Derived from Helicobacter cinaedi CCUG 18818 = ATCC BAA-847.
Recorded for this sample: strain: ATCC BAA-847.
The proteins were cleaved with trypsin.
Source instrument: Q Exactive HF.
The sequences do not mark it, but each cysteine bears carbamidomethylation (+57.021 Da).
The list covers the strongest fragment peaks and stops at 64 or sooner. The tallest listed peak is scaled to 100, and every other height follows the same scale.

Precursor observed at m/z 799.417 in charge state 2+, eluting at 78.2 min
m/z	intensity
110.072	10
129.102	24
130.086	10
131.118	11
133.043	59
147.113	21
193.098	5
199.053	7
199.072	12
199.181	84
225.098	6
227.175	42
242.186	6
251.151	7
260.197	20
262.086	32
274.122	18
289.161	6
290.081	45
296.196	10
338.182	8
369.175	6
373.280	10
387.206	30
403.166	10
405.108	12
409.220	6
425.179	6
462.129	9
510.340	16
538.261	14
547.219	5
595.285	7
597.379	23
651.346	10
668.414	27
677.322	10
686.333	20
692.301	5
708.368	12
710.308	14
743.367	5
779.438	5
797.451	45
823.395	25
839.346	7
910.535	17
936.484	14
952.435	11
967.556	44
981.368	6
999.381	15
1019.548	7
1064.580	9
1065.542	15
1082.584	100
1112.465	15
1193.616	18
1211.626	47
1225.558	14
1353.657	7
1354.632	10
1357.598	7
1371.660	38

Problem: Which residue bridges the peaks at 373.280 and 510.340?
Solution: Between the peaks lies a gap of 137.060, matching histidine (H), for which the residue mass is 137.059.

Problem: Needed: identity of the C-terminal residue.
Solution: K, that is, lysine.

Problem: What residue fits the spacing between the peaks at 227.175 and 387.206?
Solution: That is a gap of 160.031, so it matches cysteine (C) with carbamidomethylation (residue mass 160.031).

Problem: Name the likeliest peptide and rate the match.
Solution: ILCEN[Deamidated]GIEASHILK
Est. probability: 0.99

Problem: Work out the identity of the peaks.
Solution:
1082.584,y10
199.181,a2
133.043,immonium C(cam)
1211.626,y11
290.081,internal CE
797.451,y7
967.556,y9
227.175,b2
1371.660,y12
262.086,internal CE-28
387.206,b3
668.414,y6
129.102,y1-18
147.113,y1
260.197,y2
686.333,y12^2
1193.616,y11-18
274.122,internal LC
910.535,y8
510.340,y4
1225.558,b11
405.108,internal CEN[Deamidated]
677.322,y12-18^2
373.280,y3
130.086,y1-17
110.072,immonium H
1354.632,y12-17
403.166,internal LCE
462.129,internal CEN[Deamidated]G
1064.580,y10-18
338.182,internal SHI
251.151,internal HI
1353.657,y12-18
409.220,internal ASHI
225.098,internal SH
425.179,internal EASH
242.186,y2-18
779.438,y7-18

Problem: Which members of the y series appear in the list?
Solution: y1, y2, y3, y4, y6, y7, y8, y9, y10, y11 and y12.

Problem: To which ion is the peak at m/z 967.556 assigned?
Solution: The ion observed at m/z 967.556 is y9. It represents the last 9 residues (GIEASHILK), charge 1+.

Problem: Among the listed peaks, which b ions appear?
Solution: b2, b3 and b11.